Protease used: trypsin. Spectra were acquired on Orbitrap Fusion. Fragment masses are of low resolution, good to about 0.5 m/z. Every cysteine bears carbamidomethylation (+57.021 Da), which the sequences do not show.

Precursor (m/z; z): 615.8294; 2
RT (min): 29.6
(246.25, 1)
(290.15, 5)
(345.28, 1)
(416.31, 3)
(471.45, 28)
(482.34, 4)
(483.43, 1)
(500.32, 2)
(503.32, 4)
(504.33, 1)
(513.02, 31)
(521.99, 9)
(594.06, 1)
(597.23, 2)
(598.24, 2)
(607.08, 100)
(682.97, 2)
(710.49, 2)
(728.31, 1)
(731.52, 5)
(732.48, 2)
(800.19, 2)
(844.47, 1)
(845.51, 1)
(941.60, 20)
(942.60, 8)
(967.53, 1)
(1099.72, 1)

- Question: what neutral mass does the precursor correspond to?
  By the relation M = (m/z − 1.00728) × 2, M is 1229.644 Da.

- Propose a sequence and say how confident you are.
  MGTPIDLSAVAR
How sure: near certain, 99%
Could also be: nothing close

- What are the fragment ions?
  y2	246.25
y3	345.28
y4	416.31
y5	503.32
y7	731.52
y9	941.60
y9++	471.45
y10++	521.99
b3	290.15
b5	500.32
y10-H2O++	513.02
b5-H2O	482.34
b10-H2O	967.53
parent-H2O++	607.08
b5-H2O isotope	483.43
y5 isotope	504.33
y7 isotope	732.48
y9 isotope	942.60

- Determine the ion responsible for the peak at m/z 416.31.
  The signal at m/z 416.31 corresponds to y4, namely the last 4 residues (AVAR), charge 1+.

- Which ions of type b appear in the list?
  b3 and b5.

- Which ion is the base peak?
  At m/z 607.08 the ion is parent-H2O++, which denotes the whole peptide after loss of water.